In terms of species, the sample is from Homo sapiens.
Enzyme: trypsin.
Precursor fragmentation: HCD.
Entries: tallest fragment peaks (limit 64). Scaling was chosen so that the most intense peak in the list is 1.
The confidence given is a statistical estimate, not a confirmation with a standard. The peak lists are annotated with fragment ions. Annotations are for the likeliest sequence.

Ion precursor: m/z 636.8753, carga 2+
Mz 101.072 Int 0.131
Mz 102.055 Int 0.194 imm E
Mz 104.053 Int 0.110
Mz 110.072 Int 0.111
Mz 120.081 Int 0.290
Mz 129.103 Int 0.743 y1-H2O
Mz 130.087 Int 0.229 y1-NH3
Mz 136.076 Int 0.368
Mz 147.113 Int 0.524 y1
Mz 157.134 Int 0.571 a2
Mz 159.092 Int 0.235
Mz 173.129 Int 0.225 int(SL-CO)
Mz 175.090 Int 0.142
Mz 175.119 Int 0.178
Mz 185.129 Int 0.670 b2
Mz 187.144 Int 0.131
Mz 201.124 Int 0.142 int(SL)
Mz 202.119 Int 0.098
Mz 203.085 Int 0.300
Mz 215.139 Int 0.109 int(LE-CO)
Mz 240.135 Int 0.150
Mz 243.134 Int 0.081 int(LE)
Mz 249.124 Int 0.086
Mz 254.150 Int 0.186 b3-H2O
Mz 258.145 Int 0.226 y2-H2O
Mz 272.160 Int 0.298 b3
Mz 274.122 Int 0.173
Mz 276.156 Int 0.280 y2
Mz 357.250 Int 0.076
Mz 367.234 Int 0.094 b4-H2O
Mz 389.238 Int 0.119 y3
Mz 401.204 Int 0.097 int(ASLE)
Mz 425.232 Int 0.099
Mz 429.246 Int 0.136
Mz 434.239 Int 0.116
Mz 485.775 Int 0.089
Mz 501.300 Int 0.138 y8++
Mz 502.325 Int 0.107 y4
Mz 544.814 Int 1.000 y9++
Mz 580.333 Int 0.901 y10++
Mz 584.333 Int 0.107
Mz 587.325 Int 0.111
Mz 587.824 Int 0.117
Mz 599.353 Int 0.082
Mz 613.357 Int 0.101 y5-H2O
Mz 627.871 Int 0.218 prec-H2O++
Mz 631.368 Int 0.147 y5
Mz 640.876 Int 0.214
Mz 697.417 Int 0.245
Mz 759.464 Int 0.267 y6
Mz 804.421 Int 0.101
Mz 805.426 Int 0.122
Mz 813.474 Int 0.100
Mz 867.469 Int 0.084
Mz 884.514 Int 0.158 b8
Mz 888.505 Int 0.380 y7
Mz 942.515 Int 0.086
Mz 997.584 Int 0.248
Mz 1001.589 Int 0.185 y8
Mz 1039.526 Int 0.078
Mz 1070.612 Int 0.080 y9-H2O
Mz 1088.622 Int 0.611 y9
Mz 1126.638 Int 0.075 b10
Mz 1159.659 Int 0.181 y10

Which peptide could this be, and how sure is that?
{"IASLEKELLEK": "99%"}